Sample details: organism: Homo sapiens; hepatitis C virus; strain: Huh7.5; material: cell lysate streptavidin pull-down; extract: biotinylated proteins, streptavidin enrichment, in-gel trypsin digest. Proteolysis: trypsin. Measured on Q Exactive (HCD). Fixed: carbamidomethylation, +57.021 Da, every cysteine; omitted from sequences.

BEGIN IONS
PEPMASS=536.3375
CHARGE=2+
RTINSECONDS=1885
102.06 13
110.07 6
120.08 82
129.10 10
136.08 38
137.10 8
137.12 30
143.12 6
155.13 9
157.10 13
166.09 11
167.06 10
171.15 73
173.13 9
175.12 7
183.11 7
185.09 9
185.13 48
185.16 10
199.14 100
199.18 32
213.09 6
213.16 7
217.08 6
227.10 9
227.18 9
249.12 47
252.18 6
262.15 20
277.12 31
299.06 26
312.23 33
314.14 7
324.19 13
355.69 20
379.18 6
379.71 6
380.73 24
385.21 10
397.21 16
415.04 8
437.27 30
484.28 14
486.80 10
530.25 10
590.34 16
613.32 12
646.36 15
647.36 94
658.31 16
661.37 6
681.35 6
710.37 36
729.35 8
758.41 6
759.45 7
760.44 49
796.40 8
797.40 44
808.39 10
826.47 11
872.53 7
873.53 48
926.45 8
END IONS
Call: VVIRSLTQR (confidence 85%)
PTMs: none
Formula: C46H86N16O13
Mass error: +4.1 ppm
Cleavages seen: 4 of 8
Neutral mass: 1070.660 Da
Ions assigned:
171.15	a2
175.12	y1
199.14	b2
312.23	b3
380.73	y6²⁺
437.27	y7²⁺
486.80	y8²⁺
760.44	y6
873.53	y7